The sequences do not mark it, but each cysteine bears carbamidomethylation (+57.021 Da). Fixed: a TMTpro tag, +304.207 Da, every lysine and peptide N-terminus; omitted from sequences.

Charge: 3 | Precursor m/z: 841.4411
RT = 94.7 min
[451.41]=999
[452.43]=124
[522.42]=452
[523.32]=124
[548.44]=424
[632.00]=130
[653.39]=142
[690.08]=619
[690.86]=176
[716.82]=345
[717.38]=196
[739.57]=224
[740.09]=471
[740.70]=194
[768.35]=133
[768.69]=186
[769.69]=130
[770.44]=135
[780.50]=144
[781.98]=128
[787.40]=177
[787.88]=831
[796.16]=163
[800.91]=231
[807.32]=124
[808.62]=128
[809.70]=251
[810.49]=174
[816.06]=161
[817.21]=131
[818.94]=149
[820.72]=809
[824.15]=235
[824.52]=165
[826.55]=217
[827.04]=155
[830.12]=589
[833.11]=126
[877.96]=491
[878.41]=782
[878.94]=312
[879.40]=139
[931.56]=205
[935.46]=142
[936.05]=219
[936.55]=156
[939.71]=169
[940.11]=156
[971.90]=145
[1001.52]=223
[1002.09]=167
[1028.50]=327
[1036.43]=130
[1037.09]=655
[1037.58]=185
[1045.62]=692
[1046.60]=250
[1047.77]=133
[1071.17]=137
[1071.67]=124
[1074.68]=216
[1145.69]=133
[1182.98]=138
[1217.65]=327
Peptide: GIDIQDVSM(ox)VVNYDMAK, probability 90%
Modifications: oxidation on M9; Formula: C97[13C]14H182N22[15N]4O35S2; Error: -1.5 ppm; Intensity explained: 27%; Backbone bonds with an ion: 6 of 16; Organism: Homo sapiens; Observed mass: 2521.301 Da
What each peak is: 451.41 -> y1, 452.43 -> y1 iso1, 522.42 -> y2, 523.32 -> y2 iso1, 653.39 -> y3, 690.08 -> b10^2, 739.57 -> y10^2 or b11^2, 768.35 -> y4, 878.41 -> b13^2, 931.56 -> y5, 935.46 -> b14^2, 1045.62 -> y6 or b7

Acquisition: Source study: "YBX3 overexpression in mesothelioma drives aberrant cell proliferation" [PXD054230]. The material is from Homo sapiens. The sample: material: cultured cells; extract: OOPS interface (RNA-bound proteins); mixed conditions: mesothelioma patient-derived cell lines 7T, 8T, 13T and healthy primary control cells. Cleaved with trypsin. Acquisition: CID on Orbitrap Fusion Lumos. Fragment tolerance: 0.5 m/z.